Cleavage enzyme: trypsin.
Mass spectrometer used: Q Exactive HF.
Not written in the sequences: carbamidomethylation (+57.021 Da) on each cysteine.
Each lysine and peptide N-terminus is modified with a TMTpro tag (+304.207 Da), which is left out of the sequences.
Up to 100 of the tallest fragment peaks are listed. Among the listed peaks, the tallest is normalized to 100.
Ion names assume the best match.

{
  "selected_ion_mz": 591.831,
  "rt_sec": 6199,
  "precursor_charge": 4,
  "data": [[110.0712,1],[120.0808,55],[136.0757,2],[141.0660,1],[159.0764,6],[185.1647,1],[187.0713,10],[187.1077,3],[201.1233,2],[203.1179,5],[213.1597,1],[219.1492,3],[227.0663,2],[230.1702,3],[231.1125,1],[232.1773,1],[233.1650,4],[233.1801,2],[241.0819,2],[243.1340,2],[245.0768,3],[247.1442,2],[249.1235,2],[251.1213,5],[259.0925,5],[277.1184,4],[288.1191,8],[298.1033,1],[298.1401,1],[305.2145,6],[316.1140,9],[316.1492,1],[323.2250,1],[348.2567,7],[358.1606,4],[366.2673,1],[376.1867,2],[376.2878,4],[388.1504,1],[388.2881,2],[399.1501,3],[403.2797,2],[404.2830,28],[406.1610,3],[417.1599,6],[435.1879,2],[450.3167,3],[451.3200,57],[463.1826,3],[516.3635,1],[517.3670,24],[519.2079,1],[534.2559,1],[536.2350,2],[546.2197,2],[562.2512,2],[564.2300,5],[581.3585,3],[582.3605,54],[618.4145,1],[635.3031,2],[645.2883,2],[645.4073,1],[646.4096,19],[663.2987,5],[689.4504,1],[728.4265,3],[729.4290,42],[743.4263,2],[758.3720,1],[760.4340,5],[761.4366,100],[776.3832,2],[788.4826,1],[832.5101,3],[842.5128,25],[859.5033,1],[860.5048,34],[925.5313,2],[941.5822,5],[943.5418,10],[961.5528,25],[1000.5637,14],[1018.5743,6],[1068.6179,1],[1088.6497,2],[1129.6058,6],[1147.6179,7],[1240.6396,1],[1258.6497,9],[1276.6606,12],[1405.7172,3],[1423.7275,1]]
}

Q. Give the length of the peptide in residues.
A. The peptide is 15 residues long.

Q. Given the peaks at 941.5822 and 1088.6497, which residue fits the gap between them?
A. Spacing 147.0675 -> phenylalanine (F), residue mass 147.0684.

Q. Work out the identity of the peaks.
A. Imm-F (120.0808), internal TG-H2O (141.0660), internal TG (159.0764), internal VL-CO (185.1647), internal GE (187.0713), internal VT (201.1233), internal VL (213.1597), internal FV-CO (219.1492), internal ED-H2O (227.0663), internal EE-H2O (241.0819), internal LE (243.1340), internal ED (245.0768), internal FV (247.1442), internal EF-CO (249.1235), internal EE (259.0925), internal EF (277.1184), internal TGE (288.1191), internal GEE-H2O (298.1033), internal DVT-H2O (298.1401), intact tag (305.2145), internal GEE (316.1140), internal DVT (316.1492), internal LED (358.1606), internal EFV (376.1867), a1 (376.2878), internal EEF-H2O (388.1504), b1 (404.2830), internal EEF (406.1610), internal TGEE (417.1599), y1 (451.3200), internal GEEF (463.1826), b2 (517.3670), y2 (582.3605), a3 (618.4145), b3 (646.4096), y3 (729.4290), b4-H2O (743.4263), b4 (761.4366), a5 (832.5101), y4 (842.5128), b5 (860.5048), y5 (941.5822), b6-H2O (943.5418), b6 (961.5528), b7-H2O (1000.5637), b7 (1018.5743), y6 (1088.6497), b8-H2O (1129.6058), b8 (1147.6179), b9-H2O (1258.6497), b9 (1276.6606), b10-H2O (1405.7172), b10 (1423.7275)

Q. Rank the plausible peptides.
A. VLEDVTGEEFVLFMK (99%)

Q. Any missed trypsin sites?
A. No, none.

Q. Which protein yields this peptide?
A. Apoptosis inhibitor 5 (Api5, B1WC49), residues 182 to 196.

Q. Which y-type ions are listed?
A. y1, y2, y3, y4, y5 and y6.